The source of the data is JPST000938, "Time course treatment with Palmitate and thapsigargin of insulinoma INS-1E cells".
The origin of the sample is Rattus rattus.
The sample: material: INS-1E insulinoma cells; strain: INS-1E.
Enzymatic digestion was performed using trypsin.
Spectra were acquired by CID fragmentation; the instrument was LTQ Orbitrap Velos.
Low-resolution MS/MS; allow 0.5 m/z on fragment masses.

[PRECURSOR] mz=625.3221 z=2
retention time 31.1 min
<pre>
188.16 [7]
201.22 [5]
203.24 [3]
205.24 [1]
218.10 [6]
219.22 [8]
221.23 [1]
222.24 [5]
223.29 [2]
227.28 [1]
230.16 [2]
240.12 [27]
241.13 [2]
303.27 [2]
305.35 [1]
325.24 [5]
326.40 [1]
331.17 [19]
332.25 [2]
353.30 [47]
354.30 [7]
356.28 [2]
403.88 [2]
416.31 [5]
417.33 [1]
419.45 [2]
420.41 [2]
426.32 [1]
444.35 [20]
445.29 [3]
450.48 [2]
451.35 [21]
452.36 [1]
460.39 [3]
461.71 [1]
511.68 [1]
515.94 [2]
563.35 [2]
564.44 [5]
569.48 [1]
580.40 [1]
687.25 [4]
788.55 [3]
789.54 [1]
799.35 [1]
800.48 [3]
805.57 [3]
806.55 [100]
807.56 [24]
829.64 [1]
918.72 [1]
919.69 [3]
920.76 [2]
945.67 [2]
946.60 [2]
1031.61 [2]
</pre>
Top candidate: [+42.0106]-AGC[+57.0215]IPEEK[+304.2054]
Chance of being right: 0.95
Mods: acetylation on the N-terminus, carbamidomethylation on C3 and an iTRAQ 8-plex tag on K8
Intensity explained: 54%
Bonds covered: 3 of 7
Measured neutral mass: 1248.630 Da
Annotation:
ion	m/z
a3	303.27
b3	331.17
a4	416.31
b4	444.35
b4 iso1	445.29
y1	451.35
y1 iso1	452.36
y5(2+)	460.39
y4-18	788.55
y4	806.55
y4 iso1	807.56
y5	919.69
y5 iso1	920.76